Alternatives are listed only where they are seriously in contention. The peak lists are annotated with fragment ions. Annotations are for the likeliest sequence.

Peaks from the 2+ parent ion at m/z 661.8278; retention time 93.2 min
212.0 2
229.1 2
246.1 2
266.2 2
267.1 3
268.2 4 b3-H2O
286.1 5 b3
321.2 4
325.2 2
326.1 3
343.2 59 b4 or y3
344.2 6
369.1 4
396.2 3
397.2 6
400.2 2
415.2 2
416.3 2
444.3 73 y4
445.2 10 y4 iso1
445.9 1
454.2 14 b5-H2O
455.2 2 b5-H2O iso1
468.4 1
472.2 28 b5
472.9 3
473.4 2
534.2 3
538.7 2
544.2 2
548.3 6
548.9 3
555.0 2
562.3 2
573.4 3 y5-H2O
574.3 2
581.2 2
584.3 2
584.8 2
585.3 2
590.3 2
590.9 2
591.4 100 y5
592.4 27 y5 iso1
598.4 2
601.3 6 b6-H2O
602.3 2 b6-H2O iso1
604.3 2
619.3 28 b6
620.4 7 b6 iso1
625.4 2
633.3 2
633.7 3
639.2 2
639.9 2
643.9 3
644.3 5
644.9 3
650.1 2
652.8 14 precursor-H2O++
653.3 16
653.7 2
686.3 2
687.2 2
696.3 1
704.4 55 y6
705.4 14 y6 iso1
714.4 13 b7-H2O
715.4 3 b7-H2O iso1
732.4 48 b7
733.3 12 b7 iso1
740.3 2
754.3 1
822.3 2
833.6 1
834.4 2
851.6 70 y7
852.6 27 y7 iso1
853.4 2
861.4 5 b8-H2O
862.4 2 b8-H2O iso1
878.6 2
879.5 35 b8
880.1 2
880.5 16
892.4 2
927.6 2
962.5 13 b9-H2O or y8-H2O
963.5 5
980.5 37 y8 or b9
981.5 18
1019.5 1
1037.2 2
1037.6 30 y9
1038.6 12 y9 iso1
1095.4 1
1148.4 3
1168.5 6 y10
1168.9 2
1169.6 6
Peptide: GPMGEFIFTPAR 0.99
Calculated monoisotopic mass: 1321.6489 Da
Precursor error: -5.9 ppm
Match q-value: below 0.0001
Protein's organism: Prymnesium parvum
Residues whose order the peaks leave open: G1-P2, G4-E5, T9-R12

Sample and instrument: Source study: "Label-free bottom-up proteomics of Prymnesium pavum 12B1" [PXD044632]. Material from Prymnesium parvum was analysed. The sample: strain: 12B1; material: lyophilized cell pellet; extract: tryptic peptides (urea/SDS lysate). Digestion was done with trypsin. Measured on Orbitrap Fusion (CID). Fragments were measured at unit resolution, so match them within 0.5 m/z.